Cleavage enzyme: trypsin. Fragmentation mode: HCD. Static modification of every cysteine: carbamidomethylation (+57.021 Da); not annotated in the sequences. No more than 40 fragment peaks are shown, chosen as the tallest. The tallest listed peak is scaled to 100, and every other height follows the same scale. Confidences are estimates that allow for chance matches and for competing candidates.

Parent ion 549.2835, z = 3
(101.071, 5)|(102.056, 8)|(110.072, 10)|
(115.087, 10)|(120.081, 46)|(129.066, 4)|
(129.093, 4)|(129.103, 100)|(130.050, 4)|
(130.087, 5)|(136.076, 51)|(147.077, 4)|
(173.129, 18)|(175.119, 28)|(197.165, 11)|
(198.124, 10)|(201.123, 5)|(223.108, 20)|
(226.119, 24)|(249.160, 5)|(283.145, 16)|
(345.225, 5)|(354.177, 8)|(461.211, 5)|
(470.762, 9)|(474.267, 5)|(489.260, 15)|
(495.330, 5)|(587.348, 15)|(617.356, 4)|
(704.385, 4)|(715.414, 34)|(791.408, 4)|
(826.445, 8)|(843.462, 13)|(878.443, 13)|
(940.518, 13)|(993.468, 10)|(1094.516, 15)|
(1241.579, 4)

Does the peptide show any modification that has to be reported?
None.

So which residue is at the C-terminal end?
Arginine (R).

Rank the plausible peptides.
KIYFTDSSSKWQR
Confidence: 0.99

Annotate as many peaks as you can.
{"Imm-Q": 101.07, "Imm-F": 120.08, "Imm-Y": 136.08, "y1": 175.12, "y3": 489.26, "y4": 617.36, "y5": 704.39, "y6": 791.41, "y7": 878.44, "y8": 993.47, "y9": 1094.52, "y10": 1241.58}

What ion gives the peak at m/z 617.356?
Ion: y4. m/z: 617.356. Corresponds to the last 4 residues (KWQR), charge 1+.

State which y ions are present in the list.
y1, y3, y4, y5, y6, y7, y8, y9 and y10.

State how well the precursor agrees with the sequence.
Theoretical m/z 549.2826; mass error +1.6 ppm.